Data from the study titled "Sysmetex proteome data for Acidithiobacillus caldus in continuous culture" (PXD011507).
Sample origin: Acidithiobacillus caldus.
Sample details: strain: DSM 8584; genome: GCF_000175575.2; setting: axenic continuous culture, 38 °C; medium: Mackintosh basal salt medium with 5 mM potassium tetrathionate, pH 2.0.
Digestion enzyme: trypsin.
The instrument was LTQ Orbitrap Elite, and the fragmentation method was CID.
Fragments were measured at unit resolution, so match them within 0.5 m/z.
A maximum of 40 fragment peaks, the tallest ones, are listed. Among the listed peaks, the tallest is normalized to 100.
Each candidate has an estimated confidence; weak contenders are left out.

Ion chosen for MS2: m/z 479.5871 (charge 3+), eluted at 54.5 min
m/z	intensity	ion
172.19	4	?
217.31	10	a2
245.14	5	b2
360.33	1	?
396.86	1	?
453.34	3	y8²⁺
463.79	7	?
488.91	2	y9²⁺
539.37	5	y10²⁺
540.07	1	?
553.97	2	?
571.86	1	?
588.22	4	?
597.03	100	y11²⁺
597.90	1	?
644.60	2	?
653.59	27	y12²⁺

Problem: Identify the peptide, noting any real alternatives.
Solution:
1. MIDTALAMMGVKR [0.99]

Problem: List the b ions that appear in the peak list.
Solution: b2.

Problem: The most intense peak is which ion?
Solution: The ion y11²⁺ gives the peak at m/z 597.03; it corresponds to the last 11 residues (DTALAMMGVKR), charge 2+.

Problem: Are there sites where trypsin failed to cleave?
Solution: 1, after K12.